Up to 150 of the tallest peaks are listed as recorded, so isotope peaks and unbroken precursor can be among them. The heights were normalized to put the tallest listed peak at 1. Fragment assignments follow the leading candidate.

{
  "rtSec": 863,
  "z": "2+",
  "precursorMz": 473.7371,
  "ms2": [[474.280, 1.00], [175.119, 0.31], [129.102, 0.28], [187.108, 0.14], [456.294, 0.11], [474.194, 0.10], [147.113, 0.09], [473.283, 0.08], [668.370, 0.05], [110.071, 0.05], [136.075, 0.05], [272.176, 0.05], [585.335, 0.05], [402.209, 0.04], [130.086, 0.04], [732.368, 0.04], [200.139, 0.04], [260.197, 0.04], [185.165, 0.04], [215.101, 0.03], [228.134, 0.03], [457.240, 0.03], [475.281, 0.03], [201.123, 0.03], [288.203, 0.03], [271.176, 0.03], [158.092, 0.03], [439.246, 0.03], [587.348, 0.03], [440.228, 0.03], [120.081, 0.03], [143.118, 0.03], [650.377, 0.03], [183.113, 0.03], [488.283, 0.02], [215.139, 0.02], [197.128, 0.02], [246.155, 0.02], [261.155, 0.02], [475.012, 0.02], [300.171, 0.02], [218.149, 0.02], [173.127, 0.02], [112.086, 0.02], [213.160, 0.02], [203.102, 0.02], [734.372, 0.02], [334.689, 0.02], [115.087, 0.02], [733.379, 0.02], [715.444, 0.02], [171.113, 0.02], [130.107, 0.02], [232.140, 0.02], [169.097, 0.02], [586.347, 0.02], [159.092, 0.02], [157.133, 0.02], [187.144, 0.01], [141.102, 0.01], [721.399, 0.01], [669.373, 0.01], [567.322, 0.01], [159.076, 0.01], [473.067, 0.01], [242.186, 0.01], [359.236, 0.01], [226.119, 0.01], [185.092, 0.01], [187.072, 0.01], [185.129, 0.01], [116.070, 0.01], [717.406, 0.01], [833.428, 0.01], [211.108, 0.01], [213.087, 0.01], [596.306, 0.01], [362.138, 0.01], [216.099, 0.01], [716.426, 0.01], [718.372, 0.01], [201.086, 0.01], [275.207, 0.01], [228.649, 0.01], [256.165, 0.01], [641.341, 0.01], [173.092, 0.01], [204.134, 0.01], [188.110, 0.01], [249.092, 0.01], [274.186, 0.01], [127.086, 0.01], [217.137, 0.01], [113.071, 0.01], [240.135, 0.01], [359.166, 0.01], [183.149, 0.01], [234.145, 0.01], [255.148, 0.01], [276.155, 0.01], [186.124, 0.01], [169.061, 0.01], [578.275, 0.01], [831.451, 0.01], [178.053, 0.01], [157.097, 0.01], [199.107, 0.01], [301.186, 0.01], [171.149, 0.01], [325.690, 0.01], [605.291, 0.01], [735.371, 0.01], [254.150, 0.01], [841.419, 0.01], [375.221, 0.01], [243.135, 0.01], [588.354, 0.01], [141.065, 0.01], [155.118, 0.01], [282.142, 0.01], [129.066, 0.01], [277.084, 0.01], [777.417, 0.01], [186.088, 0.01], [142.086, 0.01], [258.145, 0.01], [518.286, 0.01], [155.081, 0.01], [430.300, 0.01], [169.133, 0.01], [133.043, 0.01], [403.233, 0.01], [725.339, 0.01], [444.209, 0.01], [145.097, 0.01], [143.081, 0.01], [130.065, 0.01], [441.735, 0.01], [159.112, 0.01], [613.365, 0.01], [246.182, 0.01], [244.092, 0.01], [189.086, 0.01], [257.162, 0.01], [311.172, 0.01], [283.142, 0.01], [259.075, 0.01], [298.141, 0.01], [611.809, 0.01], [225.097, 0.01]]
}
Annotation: 175.119 is y(1), 187.108 is a(2), 456.294 is y(4), 668.370 is y(6)-64, 585.335 is y(5), 732.368 is y(6), 215.101 is b(2), 158.092 is y(1)-17, 246.155 is y(2), 112.086 is immonium R-17, 669.373 is y(6)-64 iso1, 567.322 is y(5)-18, 359.236 is y(3), 362.138 is b(3), 228.649 is y(4)(2+), 188.110 is a(2) iso1, 441.735 is precursor-64(2+), 298.141 is b(3)-64
Proposed sequence: DVM(ox)EPIAR (confidence 0.99)
Mods: oxidation on M3; Theoretical neutral mass: 945.4590 Da; Matched intensity: 20%; Bonds covered: 6 of 7; Measured neutral mass: 945.460 Da; Order not shown by the fragments: D1-V2

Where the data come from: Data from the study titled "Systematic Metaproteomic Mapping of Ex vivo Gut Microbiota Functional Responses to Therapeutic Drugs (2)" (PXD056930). Conditions of this sample: organism: human gut metagenome; material: feces (ex vivo cultured gut microbiota). Digestion protease: trypsin. Instrument: Orbitrap Exploris 480, HCD.